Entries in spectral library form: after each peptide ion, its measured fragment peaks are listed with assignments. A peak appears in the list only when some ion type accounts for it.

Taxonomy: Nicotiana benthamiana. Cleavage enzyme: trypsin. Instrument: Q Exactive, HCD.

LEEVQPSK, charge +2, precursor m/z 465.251
* 157.097 → 6 int PS-CO
* 185.092 → 5 int PS
* 215.139 → 86 a2
* 228.134 → 6 int VQ
* 231.097 → 5 int EE-CO
* 234.145 → 10 y2
* 243.134 → 42 b2
* 259.093 → 5 int EE
* 313.188 → 7 y3-H2O
* 331.198 → 100 y3
* 339.167 → 5 int EVQ-H2O
* 357.177 → 6 int EVQ
* 372.178 → 8 b3
* 441.245 → 10 y4-H2O
* 442.231 → 16 y4-NH3
* 459.257 → 9 y4
* 558.322 → 13 y5
* 669.357 → 12 y6-H2O
* 687.367 → 64 y6
* 798.399 → 8 y7-H2O
* 816.411 → 43 y7
Assignment confidence: 0.99

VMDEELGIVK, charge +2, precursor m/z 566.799
* 203.121 → 91 a2
* 231.116 → 13 b2
* 246.180 → 11 y2
* 346.140 → 4 b3
* 374.117 → 9 int DEE
* 416.286 → 17 y4
* 529.370 → 15 y5
* 658.411 → 11 y6
* 787.454 → 23 y7
* 902.481 → 100 y8
* 1033.520 → 39 y9
Assignment confidence: 0.99

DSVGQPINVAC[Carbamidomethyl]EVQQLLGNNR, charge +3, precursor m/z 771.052
* 175.118 → 11 y1
* 183.149 → 13 int PI-CO
* 186.087 → 7 int GQ
* 203.066 → 10 b2
* 211.143 → 9 int PI
* 228.133 → 10 int IN
* 257.124 → 9 int QQ
* 284.123 → 38 b3-H2O
* 285.156 → 13 int VGQ
* 289.161 → 10 y2
* 290.080 → 7 int C[Carbamidomethyl]E
* 302.133 → 16 b3
* 325.186 → 22 int PIN
* 359.154 → 14 b4
* 361.117 → 7 int AC[Carbamidomethyl]E
* 389.146 → 6 int C[Carbamidomethyl]EV
* 403.203 → 10 y3
* 424.254 → 16 int PINV
* 443.199 → 8 y4-NH3
* 460.226 → 100 y4
* 469.201 → 8 b5-H2O
* 487.212 → 26 b5
* 495.291 → 13 int PINVA
* 556.285 → 7 y5-NH3
* 573.308 → 84 y5
* 686.392 → 52 y6
* 697.350 → 9 b7
* 797.430 → 9 y7-NH3
* 811.396 → 9 b8
* 814.451 → 48 y7
* 904.457 → 7 y16-NH3 2+
* 910.462 → 18 b9
* 912.967 → 7 y16 2+
* 925.484 → 18 y8-NH3
* 942.508 → 57 y8
* 981.499 → 9 b10
* 1041.575 → 17 y9
* 1170.617 → 11 y10
* 1270.578 → 9 b12
* 1330.645 → 18 y11
* 1401.687 → 18 y12
* 1614.800 → 7 y14
Assignment confidence: 0.99